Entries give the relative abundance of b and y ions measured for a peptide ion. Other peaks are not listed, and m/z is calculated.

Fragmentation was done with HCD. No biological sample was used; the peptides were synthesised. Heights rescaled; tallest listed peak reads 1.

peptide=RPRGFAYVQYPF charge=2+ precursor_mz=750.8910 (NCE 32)
166.086  0.04 y1
254.161  0.10 b2
263.139  1.00 y2
410.262  0.02 b3
424.730  0.05 b7²⁺
426.202  0.16 y3
474.264  0.11 b8²⁺
538.293  0.86 b9²⁺
614.352  0.01 b5
619.825  0.42 b10²⁺
668.352  0.14 b11²⁺
685.389  0.01 b6
848.453  0.03 b7
947.521  0.10 b8
1075.580  0.15 b9
1238.643  0.16 b10
1247.621  0.03 y10
1344.674  0.04 y11

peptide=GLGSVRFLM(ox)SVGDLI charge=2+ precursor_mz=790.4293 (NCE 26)
132.102  0.03 y1
171.113  0.04 b2
245.186  0.26 y2
315.166  0.03 b4
360.213  0.02 y3
414.235  0.02 b5
417.234  0.09 y4
489.266  0.04 b9²⁺
516.303  0.08 y5
532.781  0.13 b10²⁺
570.336  0.08 b6
582.316  0.17 b11²⁺
603.335  0.08 y6
610.826  0.07 b12²⁺
668.340  1.00 b13²⁺
717.404  0.04 b7
724.882  0.30 b14²⁺
750.370  0.05 y7
830.488  0.20 b8
977.524  0.30 b9
1064.556  0.13 b10
1163.624  0.42 b11
1166.624  0.03 y10
1220.646  0.07 b12
1335.673  0.33 b13
1448.757  0.02 b14

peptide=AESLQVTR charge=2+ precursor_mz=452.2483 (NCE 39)
175.119  0.47 y1
201.087  0.68 b2
276.167  0.30 y2
288.119  0.16 b3
375.235  0.48 y3
503.294  0.73 y4
616.378  0.26 y5
703.410  1.00 y6
832.452  0.05 y7

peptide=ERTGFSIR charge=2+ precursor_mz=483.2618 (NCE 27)
175.119  0.33 y1
286.151  0.08 b2
288.203  0.03 y2
340.690  0.02 y6²⁺
375.235  0.08 y3
387.199  0.02 b3
418.741  1.00 y7²⁺
522.303  0.05 y4
579.325  0.12 y5
591.289  0.04 b5
678.321  0.14 b6
680.373  0.25 y6
791.405  0.19 b7

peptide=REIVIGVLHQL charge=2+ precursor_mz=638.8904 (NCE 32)
132.102  0.06 y1
260.160  0.10 y2
286.151  0.02 b2
334.708  0.02 b6²⁺
384.242  0.03 b7²⁺
397.219  0.25 y3
399.235  0.01 b3
498.303  0.05 b4
509.314  0.36 b9²⁺
510.303  0.06 y4
573.343  0.41 b10²⁺
611.388  0.07 b5
666.393  0.04 y6
668.409  0.12 b6
767.477  0.39 b7
779.477  0.02 y7
880.561  1.00 b8
1017.620  0.28 b9

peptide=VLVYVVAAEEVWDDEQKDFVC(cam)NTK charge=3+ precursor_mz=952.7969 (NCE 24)
213.160  0.96 b2
248.160  0.04 y2
312.228  0.54 b3
362.203  0.29 y3
475.292  0.43 b4
522.234  0.14 y4
574.360  0.36 b5
621.302  0.06 y5
673.428  0.12 b6
692.314  0.03 y11²⁺
744.465  0.09 b7
749.828  0.04 y12²⁺
768.371  0.08 y6
815.503  0.03 b8
842.867  0.12 y13²⁺
883.398  0.08 y7
892.401  0.09 y14²⁺
956.923  0.16 y15²⁺
1011.493  0.04 y8
1021.444  0.27 y16²⁺
1056.963  0.57 y17²⁺
1073.588  0.02 b10
1092.481  0.79 y18²⁺
1139.551  0.05 y9
1142.015  1.00 y19²⁺
1191.550  0.52 y20²⁺
1268.594  0.04 y10
1273.081  0.71 y21²⁺
1322.615  0.42 y22²⁺
1358.735  0.02 b12
1379.157  0.03 y23²⁺
1383.621  0.06 y11
1498.648  0.05 y12
1684.727  0.06 y13
1783.796  0.02 y14

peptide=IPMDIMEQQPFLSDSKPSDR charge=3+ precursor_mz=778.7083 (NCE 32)
175.119  0.45 y1
211.144  0.48 b2
345.182  0.07 y6²⁺
446.212  0.09 y8²⁺
457.212  0.55 b4
474.231  0.84 y4
502.754  0.05 y9²⁺
570.296  0.16 b5
602.326  0.09 y5
624.815  0.50 y11²⁺
689.358  0.48 y6
701.336  0.16 b6
804.385  0.32 y7
817.394  0.14 y14²⁺
830.379  0.20 b7
882.915  0.16 y15²⁺
891.417  0.82 y8
939.457  0.09 y16²⁺
958.437  0.14 b8
996.970  0.16 y17²⁺
1004.501  0.45 y9
1062.490  0.09 y18²⁺
1086.496  0.20 b9
1111.017  0.05 y19²⁺
1151.569  0.16 y10
1248.622  1.00 y11
1330.617  0.05 b11

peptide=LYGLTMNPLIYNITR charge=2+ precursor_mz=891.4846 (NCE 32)
175.119  0.05 y1
276.167  0.05 y2
277.155  0.18 b2
334.176  0.50 b3
389.251  0.03 y3
447.260  0.02 b4
495.293  0.04 y8²⁺
503.294  0.12 y4
552.314  0.01 y9²⁺
666.357  0.32 y5
679.348  0.02 b6
779.441  0.14 y6
793.391  0.03 b7
892.525  0.07 y7
989.578  1.00 y8
1003.528  0.01 b9
1103.621  0.43 y9
1234.661  0.26 y10
1335.709  0.32 y11
1448.793  0.02 y12
1505.814  0.11 y13
1506.802  0.06 b13